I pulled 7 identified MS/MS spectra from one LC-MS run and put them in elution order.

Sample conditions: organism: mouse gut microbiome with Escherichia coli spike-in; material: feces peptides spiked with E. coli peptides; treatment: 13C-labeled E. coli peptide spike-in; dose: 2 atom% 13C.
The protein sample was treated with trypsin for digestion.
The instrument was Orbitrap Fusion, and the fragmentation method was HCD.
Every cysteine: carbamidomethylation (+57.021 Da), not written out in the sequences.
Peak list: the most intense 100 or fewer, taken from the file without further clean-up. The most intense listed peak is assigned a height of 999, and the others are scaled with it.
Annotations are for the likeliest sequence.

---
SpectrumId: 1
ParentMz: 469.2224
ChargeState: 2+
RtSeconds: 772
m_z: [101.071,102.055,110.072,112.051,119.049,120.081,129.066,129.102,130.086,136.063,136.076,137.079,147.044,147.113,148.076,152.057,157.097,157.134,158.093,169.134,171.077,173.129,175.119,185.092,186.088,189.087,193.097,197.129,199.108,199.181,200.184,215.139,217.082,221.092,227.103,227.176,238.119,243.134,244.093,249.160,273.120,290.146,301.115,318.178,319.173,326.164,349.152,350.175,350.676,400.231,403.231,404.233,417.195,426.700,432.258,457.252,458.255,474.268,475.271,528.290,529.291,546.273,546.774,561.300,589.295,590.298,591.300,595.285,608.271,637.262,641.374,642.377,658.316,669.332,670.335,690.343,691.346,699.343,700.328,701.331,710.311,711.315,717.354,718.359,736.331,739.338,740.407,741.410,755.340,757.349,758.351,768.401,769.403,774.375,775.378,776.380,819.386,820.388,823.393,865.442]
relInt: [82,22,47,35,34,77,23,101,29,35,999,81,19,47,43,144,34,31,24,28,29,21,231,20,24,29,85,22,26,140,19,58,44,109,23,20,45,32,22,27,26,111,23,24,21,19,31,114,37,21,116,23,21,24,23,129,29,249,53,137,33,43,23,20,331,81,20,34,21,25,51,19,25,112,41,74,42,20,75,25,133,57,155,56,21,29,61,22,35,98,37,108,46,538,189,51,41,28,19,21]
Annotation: 175.119 (y(1) +R), 290.146 (y(2) +D), 403.231 (y(3) +L), 474.268 (y(4) +A), 589.295 (y(5) +D), 717.354 (y(6) +Q), 774.375 (y(7) +G), 221.092 (b(2) +YG), 349.152 (b(3) +Q), 158.093 (y(1)-17), 273.120 (y(2)-17), 699.343 (y(6)-18), 700.328 (y(6)-17), 350.175 (y(6)-18(2+)), 757.349 (y(7)-17), 193.097 (a(2)), 186.088 (int. GQ), 244.093 (int. QD), 301.115 (int. GQD), 101.071 (Q immonium), 136.076 (Y immonium), 137.079 (Y immonium M+1), 350.676 (y(6)-18(2+) M+1), 404.233 (y(3) M+1), 475.271 (y(4) M+1), 590.298 (y(5) M+1), 591.300 (y(5) M+2), 701.331 (y(6)-17 M+1), 718.359 (y(6) M+1), 758.351 (y(7)-17 M+1), 775.378 (y(7) M+1), 776.380 (y(7) M+2)
Top hit: YGQDALDR - 99%

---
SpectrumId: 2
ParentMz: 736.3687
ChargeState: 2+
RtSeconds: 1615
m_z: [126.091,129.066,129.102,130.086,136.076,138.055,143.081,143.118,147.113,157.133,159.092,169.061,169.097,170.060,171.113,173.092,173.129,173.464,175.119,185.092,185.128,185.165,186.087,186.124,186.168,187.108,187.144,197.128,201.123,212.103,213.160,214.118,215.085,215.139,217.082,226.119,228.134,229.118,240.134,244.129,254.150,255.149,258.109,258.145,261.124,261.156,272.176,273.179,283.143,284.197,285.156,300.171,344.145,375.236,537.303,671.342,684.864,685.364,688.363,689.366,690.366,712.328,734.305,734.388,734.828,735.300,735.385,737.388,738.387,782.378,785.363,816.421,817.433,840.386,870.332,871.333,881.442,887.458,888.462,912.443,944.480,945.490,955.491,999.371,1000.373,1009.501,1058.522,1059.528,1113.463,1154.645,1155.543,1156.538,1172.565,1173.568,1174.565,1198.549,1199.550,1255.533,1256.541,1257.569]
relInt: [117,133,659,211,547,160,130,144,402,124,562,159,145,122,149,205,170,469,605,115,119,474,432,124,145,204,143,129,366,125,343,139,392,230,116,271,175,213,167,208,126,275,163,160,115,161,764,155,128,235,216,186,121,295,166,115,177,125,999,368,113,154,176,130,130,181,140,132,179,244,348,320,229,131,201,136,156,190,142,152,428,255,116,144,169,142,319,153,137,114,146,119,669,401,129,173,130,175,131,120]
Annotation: 175.119 (y(1) +R), 375.236 (y(3) +TV), 688.363 (y(6) +PTD), 816.421 (y(7) +Q), 887.458 (y(8) +A), 944.480 (y(9) +G), 1058.522 (y(10) +N), 1172.565 (y(11) +N), 300.171 (b(2) +WL), 1198.549 (b(11)), 671.342 (y(6)-17), 1155.543 (y(11)-17), 272.176 (a(2)), 159.092 (W immonium), 273.179 (a(2) M+1), 689.366 (y(6) M+1), 690.366 (y(6) M+2), 888.462 (y(8) M+1), 945.490 (y(9) M+1), 1059.528 (y(10) M+1), 1156.538 (y(11)-17 M+1), 1173.568 (y(11) M+1), 1174.565 (y(11) M+2), 1199.550 (b(11) M+1)
Top hit: WLNNGAQPTDTVR - 99%

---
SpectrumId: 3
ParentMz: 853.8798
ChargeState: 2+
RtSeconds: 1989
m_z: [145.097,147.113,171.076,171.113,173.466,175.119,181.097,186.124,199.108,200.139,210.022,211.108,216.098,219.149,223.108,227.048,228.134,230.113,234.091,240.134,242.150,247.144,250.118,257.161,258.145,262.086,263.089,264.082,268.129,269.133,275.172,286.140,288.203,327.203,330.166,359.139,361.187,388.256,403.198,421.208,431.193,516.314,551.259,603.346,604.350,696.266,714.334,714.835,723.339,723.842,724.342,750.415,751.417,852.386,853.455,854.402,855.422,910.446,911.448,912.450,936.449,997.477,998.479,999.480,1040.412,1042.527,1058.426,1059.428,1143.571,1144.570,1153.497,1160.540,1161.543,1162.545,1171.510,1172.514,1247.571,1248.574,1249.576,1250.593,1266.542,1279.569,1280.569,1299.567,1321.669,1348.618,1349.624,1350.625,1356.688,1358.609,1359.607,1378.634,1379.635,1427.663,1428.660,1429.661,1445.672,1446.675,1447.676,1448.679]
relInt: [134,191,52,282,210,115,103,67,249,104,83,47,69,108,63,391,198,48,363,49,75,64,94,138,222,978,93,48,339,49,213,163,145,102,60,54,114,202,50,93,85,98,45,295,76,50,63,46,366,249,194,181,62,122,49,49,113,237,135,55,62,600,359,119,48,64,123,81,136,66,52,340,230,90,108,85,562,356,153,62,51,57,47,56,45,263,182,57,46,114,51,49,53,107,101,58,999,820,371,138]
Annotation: 147.113 (y(1) +K), 275.172 (y(2) +Q), 388.256 (y(3) +I), 516.314 (y(4) +Q), 603.346 (y(5) +S), 750.415 (y(6) +F), 910.446 (y(7) +C), 997.477 (y(8) +S), 1160.540 (y(9) +Y), 1247.571 (y(10) +S), 1348.618 (y(11) +T), 1445.672 (y(12) +P), 723.339 (y(12)(2+)), 262.086 (b(2) +TC), 359.139 (b(3) +P), 257.161 (y(2)-18), 258.145 (y(2)-17), 1427.663 (y(12)-18), 714.334 (y(12)-18(2+)), 234.091 (a(2)), 171.113 (int. PT-28), 181.097 (int. PT-18), 199.108 (int. PT), 216.098 (int. SQ), 242.150 (int. QI), 268.129 (int. PTS-18), 286.140 (int. PTS), 696.266 (int. PTSYSC), 263.089 (b(2) M+1), 269.133 (int. PTS-18 M+1), 604.350 (y(5) M+1), 714.835 (y(12)-18(2+) M+1), 723.842 (y(12)(2+) M+1), 724.342 (y(12)(2+) M+2), 751.417 (y(6) M+1), 911.448 (y(7) M+1), 912.450 (y(7) M+2), 998.479 (y(8) M+1), 999.480 (y(8) M+2), 1161.543 (y(9) M+1), 1162.545 (y(9) M+2), 1248.574 (y(10) M+1), 1249.576 (y(10) M+2), 1349.624 (y(11) M+1), 1350.625 (y(11) M+2), 1428.660 (y(12)-18 M+1), 1429.661 (y(12)-18 M+2), 1446.675 (y(12) M+1), 1447.676 (y(12) M+2), 1448.679 (y(12) M+3)
Top hit: TCPTSYSCFSQIQK - 99%

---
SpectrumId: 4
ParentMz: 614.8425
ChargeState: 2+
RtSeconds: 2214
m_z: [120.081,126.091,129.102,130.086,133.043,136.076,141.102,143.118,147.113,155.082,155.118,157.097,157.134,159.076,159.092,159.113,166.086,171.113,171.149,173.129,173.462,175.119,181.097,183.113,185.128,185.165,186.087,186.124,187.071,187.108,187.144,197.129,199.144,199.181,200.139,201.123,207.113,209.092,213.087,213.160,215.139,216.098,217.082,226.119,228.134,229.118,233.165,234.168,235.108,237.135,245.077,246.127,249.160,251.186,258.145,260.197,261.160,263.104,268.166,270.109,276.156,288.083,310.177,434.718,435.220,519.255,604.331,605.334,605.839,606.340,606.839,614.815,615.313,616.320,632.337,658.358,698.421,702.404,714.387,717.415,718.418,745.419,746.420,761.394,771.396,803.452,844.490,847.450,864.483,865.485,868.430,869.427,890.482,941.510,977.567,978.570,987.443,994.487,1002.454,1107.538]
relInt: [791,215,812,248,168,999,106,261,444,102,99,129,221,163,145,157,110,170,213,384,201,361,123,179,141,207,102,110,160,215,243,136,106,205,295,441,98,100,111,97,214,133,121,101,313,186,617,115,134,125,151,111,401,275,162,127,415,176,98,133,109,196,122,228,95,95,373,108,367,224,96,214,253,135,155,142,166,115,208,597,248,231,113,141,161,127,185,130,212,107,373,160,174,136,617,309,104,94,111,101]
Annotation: 147.113 (y(1) +K), 276.156 (y(2) +E), 702.404 (y(6)), 803.452 (y(7) +T), 890.482 (y(8) +S), 226.119 (b(2) +QP), 129.102 (y(1)-18), 130.086 (y(1)-17), 258.145 (y(2)-18), 209.092 (b(2)-17), 605.839 (precursor-18(2+)), 606.340 (precursor-18(2+) M+1), 606.839 (precursor-18(2+) M+2)
Top hit: QPLSTLDVVEK - 90%

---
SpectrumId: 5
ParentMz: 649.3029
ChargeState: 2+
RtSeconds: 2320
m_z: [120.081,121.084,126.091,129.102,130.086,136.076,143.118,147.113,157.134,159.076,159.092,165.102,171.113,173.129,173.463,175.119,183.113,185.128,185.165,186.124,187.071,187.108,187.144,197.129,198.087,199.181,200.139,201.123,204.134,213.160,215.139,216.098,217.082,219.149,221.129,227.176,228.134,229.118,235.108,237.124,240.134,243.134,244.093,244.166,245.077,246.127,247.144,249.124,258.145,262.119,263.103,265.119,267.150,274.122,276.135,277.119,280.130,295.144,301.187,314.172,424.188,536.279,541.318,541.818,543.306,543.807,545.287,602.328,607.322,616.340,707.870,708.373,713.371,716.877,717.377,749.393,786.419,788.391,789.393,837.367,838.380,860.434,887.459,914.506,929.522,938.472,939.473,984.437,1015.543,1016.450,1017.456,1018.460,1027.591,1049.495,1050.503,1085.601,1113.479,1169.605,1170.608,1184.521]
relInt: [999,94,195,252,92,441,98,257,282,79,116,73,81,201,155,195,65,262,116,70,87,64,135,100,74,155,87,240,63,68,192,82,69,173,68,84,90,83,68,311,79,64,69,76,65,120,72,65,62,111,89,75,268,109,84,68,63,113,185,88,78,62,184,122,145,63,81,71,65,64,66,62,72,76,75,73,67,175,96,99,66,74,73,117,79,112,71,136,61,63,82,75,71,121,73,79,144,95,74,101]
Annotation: 147.113 (y(1) +K), 536.279 (y(4) +LM[+15.9949]E), 607.322 (y(5) +A), 837.367 (y(7) +DD), 984.437 (y(8) +F), 1113.479 (y(9) +E), 1184.521 (y(10) +A), 185.128 (b(2) +IA), 314.172 (b(3) +E), 129.102 (y(1)-18), 130.086 (y(1)-17), 258.145 (y(2)-18), 157.134 (a(2)), 120.081 (F immonium), 121.084 (F immonium M+1)
Top hit: IAEFDDALM[+15.9949]EK - 99%

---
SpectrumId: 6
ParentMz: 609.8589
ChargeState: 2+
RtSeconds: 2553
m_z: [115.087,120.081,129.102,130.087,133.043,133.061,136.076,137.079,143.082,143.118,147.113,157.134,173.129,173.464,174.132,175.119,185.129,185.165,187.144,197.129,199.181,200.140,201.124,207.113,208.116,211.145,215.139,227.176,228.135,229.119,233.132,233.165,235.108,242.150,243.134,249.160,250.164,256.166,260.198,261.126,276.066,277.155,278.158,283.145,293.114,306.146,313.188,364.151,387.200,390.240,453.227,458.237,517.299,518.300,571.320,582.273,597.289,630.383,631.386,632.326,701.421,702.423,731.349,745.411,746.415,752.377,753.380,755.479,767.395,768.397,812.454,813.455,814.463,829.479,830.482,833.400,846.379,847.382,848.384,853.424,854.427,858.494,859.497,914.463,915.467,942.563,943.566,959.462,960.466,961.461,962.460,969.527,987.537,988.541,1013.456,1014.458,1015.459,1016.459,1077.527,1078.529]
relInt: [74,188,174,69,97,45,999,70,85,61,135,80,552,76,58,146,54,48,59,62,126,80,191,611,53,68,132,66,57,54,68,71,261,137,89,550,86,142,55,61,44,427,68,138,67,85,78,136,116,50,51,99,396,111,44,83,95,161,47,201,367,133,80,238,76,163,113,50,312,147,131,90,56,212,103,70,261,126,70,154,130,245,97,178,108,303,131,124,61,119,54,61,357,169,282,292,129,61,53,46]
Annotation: 147.113 (y(1) +K), 517.299 (y(5)), 630.383 (y(6) +L), 701.421 (y(7) +A), 829.479 (y(8) +Q), 942.563 (y(9) +L), 277.155 (b(2) +YL), 390.240 (b(3) +L), 129.102 (y(1)-18), 130.087 (y(1)-17), 812.454 (y(8)-17), 571.320 (b(5)-18), 249.160 (a(2)), 313.188 (int. LQA), 136.076 (Y immonium), 137.079 (Y immonium M+1), 250.164 (a(2) M+1), 278.158 (b(2) M+1), 518.300 (y(5) M+1), 631.386 (y(6) M+1), 702.423 (y(7) M+1), 813.455 (y(8)-17 M+1), 814.463 (y(8)-17 M+2), 830.482 (y(8) M+1), 943.566 (y(9) M+1)
Top hit: YLLQALPATTK - 99%

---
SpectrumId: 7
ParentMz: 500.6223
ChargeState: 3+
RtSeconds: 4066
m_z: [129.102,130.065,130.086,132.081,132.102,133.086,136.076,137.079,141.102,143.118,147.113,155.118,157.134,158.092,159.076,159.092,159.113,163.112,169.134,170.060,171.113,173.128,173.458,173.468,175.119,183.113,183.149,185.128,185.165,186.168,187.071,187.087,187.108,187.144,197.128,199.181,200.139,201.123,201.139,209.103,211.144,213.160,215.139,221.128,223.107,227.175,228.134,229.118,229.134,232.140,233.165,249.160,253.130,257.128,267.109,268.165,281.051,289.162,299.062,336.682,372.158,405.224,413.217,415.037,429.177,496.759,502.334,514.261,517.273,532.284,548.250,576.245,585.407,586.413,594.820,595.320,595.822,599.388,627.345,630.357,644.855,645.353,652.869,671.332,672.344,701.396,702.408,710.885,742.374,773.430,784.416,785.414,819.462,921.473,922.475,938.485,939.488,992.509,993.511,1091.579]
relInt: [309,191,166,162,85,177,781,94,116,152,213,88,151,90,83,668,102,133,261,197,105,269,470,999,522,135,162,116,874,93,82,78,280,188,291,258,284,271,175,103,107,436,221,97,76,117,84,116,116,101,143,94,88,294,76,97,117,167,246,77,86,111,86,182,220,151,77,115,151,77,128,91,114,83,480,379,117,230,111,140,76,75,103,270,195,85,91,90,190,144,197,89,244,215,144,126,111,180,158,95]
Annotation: 175.119 (y(1) +R), 671.332 (y(4) +WYF), 784.416 (y(5) +I), 921.473 (y(6) +H), 992.509 (y(7) +A), 496.759 (y(7)(2+)), 1091.579 (y(8) +V), 594.820 (y(9)(2+) +P), 213.160 (b(2) +LV), 158.092 (y(1)-17), 185.165 (a(2)), 268.165 (int. PVA), 405.224 (int. PVAH), 136.076 (Y immonium), 159.092 (W immonium), 137.079 (Y immonium M+1), 186.168 (a(2) M+1), 595.320 (y(9)(2+) M+1), 595.822 (y(9)(2+) M+2), 785.414 (y(5) M+1), 922.475 (y(6) M+1), 993.511 (y(7) M+1)
Top hit: LVVPVAHIWYFR - 99%